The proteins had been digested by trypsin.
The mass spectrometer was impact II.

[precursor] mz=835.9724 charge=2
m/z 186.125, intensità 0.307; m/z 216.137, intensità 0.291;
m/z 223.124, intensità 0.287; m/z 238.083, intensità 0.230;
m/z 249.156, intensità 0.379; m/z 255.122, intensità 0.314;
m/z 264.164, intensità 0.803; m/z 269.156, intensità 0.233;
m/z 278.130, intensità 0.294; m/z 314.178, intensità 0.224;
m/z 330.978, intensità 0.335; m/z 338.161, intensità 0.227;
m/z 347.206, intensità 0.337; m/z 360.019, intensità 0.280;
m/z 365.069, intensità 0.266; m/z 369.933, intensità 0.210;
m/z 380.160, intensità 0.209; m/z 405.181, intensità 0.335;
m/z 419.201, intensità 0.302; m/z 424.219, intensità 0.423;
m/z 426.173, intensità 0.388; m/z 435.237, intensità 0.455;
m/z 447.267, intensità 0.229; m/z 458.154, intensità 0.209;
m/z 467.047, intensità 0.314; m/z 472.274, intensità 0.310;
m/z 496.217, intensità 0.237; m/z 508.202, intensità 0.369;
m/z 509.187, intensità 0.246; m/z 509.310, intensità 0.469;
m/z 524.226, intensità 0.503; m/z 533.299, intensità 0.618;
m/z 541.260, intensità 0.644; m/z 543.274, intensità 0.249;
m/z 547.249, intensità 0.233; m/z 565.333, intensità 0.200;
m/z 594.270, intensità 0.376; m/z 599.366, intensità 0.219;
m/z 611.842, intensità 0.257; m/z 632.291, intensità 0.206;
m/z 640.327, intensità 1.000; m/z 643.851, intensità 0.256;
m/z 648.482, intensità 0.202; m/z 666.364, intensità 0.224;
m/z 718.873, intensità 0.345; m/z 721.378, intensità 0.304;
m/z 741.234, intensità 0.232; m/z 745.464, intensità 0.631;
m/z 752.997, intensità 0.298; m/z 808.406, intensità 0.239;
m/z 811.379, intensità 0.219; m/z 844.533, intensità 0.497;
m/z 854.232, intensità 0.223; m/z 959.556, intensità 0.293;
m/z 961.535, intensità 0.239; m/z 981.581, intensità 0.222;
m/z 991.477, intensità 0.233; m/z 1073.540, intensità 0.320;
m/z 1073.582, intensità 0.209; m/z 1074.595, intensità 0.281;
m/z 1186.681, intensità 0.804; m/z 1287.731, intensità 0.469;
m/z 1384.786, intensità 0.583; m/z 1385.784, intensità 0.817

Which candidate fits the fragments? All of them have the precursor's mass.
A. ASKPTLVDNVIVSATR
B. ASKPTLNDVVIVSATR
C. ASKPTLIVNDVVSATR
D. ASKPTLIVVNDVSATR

B. Looking at matched b and y ions, we get 7 for A, 9 for B, 6 for C and 6 for D.

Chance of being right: 0.99
Assignments:
y_3: 347.206
y_5: 533.299
y_7: 745.464
y_8: 844.533
y_9: 959.556
y_10: 1073.582
y_11: 1186.681
y_12: 1287.731
y_13: 1384.786
b_3-H2O: 269.156
int. PTLND: 541.260
y_13 isotope: 1385.784